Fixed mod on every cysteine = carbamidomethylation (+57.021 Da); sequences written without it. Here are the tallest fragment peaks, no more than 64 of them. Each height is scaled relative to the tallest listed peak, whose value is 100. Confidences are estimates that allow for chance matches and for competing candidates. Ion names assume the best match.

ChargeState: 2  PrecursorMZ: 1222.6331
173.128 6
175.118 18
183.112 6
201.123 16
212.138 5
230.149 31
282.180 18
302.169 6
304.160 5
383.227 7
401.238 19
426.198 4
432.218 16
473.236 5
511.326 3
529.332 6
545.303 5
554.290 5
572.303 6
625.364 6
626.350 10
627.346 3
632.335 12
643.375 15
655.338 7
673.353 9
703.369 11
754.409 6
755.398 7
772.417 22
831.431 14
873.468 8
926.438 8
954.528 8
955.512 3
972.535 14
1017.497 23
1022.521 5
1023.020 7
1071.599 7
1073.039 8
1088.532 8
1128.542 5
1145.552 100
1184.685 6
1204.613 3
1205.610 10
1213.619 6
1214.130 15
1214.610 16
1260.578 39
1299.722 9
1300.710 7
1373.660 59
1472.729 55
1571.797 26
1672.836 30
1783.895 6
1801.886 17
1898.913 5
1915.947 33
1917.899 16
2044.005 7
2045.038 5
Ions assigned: 175.118 y1+, 304.160 y2+, 432.218 y3+, 545.303 y4+, 632.335 y5+, 703.369 y6+, 831.431 y7+, 1017.497 y9+, 1088.532 y10+, 1145.552 y11+, 1260.578 y12+, 1373.660 y13+, 1472.729 y14+, 1571.797 y15+, 1672.836 y16+, 1801.886 y17+, 1022.521 y19++, 1073.039 y20++, 201.123 b2+, 401.238 b4+, 529.332 b5+, 643.375 b6+, 772.417 b7+, 873.468 b8+, 972.535 b9+, 1071.599 b10+, 1184.685 b11+, 1299.722 b12+, 1898.913 y18-NH3+, 183.112 b2-H2O+, 282.180 b3-H2O+, 383.227 b4-H2O+, 511.326 b5-H2O+, 625.364 b6-H2O+, 626.350 b6-NH3+, 754.409 b7-H2O+, 755.398 b7-NH3+, 954.528 b9-H2O+, 955.512 b9-NH3+, 173.128 a2+, 1213.619 precursor-H2O++, 212.138 int. TK-H2O, 230.149 int. TK, 302.169 int. TVT, 473.236 int. TKNE, 1023.020 y19++ M+1, 1214.130 precursor-H2O++ M+1
Ranked matches:
1) VTVTKNETVVLDGAGEQASIQER | very strong
Modified residues: none
Formula: C102H174N30O39
Monoisotopic mass: 2443.2554 Da
Bonds covered: 20 of 22
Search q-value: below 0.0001
Taxon: Phaeodactylum tricornutum
Residues whose order the peaks leave open: V1-T2, G15-E16

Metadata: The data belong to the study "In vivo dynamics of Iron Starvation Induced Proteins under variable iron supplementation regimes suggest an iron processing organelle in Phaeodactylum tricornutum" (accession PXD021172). The sample was prepared from Phaeodactylum tricornutum. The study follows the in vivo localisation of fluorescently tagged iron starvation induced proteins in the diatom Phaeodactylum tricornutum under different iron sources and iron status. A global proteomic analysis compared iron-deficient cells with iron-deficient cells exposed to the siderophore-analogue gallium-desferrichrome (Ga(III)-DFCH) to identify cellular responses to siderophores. Sample conditions: material: cells. Enzyme used for proteolysis: trypsin. Analysis was carried out on Q Exactive Plus.